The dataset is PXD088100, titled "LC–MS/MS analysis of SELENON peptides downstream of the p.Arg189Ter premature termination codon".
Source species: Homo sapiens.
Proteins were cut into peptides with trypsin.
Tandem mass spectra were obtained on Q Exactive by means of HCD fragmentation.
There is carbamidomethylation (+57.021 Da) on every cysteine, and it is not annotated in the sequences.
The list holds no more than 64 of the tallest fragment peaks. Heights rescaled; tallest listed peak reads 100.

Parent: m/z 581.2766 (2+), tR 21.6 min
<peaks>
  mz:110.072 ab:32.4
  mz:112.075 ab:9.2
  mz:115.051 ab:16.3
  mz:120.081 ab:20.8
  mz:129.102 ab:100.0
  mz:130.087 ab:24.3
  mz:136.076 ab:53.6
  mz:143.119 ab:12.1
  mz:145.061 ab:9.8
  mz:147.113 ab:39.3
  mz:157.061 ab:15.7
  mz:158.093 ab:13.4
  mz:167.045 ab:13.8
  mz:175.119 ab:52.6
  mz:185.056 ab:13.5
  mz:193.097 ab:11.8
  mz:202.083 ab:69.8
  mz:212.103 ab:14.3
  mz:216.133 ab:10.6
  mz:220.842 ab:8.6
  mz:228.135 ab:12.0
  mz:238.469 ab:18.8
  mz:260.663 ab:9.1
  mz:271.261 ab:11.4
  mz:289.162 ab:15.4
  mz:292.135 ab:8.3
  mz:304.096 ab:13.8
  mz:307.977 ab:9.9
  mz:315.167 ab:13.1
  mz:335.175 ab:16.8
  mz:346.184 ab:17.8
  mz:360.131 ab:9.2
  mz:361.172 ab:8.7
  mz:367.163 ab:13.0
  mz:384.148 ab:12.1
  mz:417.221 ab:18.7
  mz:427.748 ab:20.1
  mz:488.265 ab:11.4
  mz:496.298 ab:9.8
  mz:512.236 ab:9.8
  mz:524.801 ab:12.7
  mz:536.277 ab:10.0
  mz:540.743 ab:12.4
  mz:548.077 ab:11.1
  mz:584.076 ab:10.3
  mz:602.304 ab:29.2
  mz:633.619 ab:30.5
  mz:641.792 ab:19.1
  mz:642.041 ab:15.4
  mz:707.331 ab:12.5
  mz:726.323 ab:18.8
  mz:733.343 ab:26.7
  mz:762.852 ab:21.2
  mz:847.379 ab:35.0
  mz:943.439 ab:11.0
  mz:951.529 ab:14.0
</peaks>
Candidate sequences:
- SNLNMNAAGNR (0.99)
Modifications: none
Chemical formula: C44H76N18O17S
Theoretical neutral mass: 1160.5357 Da
Precursor error: +2.6 ppm
Bonds covered: 8 of 10
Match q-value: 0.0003
Protein: Tudor domain-containing protein 3 (TDRD3, Q9H7E2)
Residues: 159-169
Organism: Homo sapiens
Order taken from the database: S1-N2, N6-A7
Interpreted peaks:
- y1, 175.119
- y2, 289.162
- y3, 346.184
- y4, 417.221
- y6, 602.304
- y7, 733.343
- y8, 847.379
- b2, 202.083
- b3, 315.167
- y1-NH3, 158.093
- y9-NH3, 943.439
- b2-NH3, 185.056